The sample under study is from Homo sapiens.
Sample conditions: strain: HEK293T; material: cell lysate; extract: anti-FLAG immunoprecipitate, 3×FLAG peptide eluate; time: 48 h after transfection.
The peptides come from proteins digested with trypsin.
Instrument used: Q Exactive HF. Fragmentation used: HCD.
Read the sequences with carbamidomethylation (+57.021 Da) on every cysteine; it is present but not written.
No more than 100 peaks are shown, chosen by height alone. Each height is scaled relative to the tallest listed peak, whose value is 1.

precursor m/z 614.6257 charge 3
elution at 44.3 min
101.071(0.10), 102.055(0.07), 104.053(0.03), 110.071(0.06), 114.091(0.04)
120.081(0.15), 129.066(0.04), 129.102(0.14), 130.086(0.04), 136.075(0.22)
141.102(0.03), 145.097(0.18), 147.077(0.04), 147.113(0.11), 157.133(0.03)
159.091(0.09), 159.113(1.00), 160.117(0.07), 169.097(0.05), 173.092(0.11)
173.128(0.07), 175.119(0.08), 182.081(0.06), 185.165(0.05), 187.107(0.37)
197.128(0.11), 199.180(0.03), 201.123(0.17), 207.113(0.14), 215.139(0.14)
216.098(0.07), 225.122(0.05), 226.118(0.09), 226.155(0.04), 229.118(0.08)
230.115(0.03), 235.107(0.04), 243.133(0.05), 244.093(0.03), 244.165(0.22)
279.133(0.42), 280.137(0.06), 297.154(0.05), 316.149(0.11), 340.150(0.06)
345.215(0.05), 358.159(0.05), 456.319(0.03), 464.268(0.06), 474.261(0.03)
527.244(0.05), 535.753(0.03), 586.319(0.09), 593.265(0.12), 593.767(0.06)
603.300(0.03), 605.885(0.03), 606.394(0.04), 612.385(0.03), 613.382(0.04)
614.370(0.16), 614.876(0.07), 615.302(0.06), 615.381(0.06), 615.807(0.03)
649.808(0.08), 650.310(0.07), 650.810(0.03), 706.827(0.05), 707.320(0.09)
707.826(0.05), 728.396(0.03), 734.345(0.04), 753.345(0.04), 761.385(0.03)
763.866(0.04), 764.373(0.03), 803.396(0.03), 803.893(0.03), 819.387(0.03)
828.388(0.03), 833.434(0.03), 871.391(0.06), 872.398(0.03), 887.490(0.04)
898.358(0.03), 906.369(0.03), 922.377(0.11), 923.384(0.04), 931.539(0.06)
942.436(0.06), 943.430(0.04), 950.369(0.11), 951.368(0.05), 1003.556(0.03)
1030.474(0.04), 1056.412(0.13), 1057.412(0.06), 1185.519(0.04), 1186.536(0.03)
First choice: SVELDLN[Deamidated]QAHMEETPK (high)
Modifications: deamidation on N7 | Formula: C77H124N20O30S | Explained intensity: 46% | Cleavages seen: 14 of 15 | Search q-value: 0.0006 | Measured neutral mass: 1840.855 Da | Order not shown by the fragments: S1-V2
Peak annotations:
mz,ion
101.071,Q immonium
102.055,E immonium
104.053,M immonium
110.071,H immonium
129.102,y1-H2O
130.086,y1-NH3
147.113,y1
159.113,a2
160.117,a2 M+1
169.097,b2-H2O
187.107,b2
226.155,y2-H2O
229.118,y4-NH3++
244.165,y2
316.149,b3
340.150,internal ELD-H2O
345.215,y3
358.159,internal ELD
474.261,y4
527.244,y9-NH3++
535.753,y9++
593.265,y10++
593.767,y10++ M+1
603.300,y5
649.808,y11++
650.310,y11++ M+1
650.810,y11++ M+2
707.320,y12++
707.826,y12++ M+1
734.345,y6
763.866,y13++
764.373,y13++ M+1
819.387,y14-H2O++
828.388,y14++
871.391,y7
872.398,y7 M+1
942.436,y8
1185.519,y10